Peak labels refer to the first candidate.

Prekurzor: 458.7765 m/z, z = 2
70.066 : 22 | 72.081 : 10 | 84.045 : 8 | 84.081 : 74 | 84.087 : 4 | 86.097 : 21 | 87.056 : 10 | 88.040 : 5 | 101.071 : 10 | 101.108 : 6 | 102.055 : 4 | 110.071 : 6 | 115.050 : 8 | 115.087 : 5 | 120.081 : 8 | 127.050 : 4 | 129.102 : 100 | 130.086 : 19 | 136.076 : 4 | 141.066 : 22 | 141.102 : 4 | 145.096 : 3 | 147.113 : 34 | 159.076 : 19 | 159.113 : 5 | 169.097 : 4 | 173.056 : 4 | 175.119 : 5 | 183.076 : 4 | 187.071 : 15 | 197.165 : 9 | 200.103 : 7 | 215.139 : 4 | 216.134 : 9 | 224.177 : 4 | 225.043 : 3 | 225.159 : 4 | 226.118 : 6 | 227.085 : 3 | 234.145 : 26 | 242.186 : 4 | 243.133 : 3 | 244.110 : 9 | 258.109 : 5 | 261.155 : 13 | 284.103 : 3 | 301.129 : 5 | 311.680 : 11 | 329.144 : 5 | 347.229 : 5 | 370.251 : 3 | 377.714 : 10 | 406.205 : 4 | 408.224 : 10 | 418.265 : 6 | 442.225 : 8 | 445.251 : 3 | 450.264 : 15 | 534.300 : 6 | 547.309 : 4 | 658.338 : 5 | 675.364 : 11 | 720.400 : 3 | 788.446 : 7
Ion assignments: 129.10 y1-H2O, 84.08 imm. K-NH3, 147.11 y1, 234.15 y2, 86.10 imm. L/I, 130.09 y1-NH3, 450.26 prec-NH3²⁺, 675.36 y6, 101.07 imm. Q, 216.13 y2-H2O, 84.05 imm. E-H2O, 788.45 y7, 418.27 y4, 101.11 a1, 329.14 QEA internal, 347.23 y3, 658.34 y6-NH3, 242.19 b2, 224.18 b2-H2O, 102.06 imm. E, 225.16 b2-NH3, 547.31 y5, 370.25 b3
Best candidate: KLQEALSK
Confidence: 99%
Next best: none
Modifications: none
Molecular formula: C40H73N11O13
Error: -0.5 ppm
Matched intensity: 57%
Source protein: SECIS binding protein 2-like (Secisbp2l, A2AQE2)
Position in protein: 470-477
Observed mass: 915.538 Da
Stretches of unproven order: none

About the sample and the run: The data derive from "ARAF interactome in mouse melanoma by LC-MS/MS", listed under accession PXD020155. The sample under study is from Mus musculus. Conditions of this sample: strain: NRAS-mutated mouse melanoma cells; material: cultured melanoma cells; medium: HAM F-12 with 10% fetal bovine serum; extract: anti-ARAF immunoprecipitation, on-bead tryptic digest. The protein sample was treated with trypsin for digestion. Fragmentation was carried out by HCD, with Q Exactive HF-X as the instrument.